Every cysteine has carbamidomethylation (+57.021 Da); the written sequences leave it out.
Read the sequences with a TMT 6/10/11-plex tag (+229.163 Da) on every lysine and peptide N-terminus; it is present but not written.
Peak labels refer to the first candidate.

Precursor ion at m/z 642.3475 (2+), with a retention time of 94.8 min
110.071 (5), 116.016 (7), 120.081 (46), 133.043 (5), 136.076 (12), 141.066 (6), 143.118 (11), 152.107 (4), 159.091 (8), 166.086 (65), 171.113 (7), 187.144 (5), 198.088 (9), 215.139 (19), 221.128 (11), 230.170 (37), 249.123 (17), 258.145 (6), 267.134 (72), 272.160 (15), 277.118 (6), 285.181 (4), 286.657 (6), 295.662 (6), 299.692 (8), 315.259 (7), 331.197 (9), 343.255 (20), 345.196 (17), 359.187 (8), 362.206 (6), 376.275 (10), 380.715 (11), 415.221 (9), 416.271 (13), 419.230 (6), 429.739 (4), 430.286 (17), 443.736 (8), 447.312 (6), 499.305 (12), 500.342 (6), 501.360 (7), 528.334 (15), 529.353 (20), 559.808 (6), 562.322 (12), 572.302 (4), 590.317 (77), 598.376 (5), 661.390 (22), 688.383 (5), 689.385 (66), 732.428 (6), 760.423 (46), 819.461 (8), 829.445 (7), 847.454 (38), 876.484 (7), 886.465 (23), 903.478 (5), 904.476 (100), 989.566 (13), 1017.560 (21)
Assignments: 166.086 (y1 +F), 267.134 (y2 +T), 343.255 (b1 +L), 430.286 (b2 +S), 590.317 (b3 +C), 689.385 (b4 +V), 760.423 (b5 +A), 847.454 (b6 +S), 904.476 (b7 +G), 1017.560 (b8 +L), 249.123 (y2-H2O), 362.206 (y3-H2O), 419.230 (y4-H2O), 572.302 (b3-H2O), 829.445 (b6-H2O), 886.465 (b7-H2O), 315.259 (a1), 562.322 (a3), 661.390 (a4), 732.428 (a5), 819.461 (a6), 876.484 (a7), 989.566 (a8), 143.118 (internal VA-CO), 171.113 (internal VA), 187.144 (internal LT-CO), 215.139 (internal LT), 258.145 (internal VAS), 272.160 (internal GLT), 120.081 (imm. F), 133.043 (imm. C(cam)), 230.170 (whole tag)
Top hit: LSCVASGLTF
Confidence in the match: toss-up, 50%
Alternatives: LSCVASGITF (toss-up, 50%)
Observed mass: 1282.680 Da

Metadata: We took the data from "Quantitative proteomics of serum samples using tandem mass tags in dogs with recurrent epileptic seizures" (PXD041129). The sample analysed here came from Canis lupus. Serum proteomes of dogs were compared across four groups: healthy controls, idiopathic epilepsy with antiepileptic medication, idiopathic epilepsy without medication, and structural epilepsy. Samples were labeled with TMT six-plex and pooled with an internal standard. The sample: material: serum. Protease used: trypsin. The spectra were recorded on Q Exactive.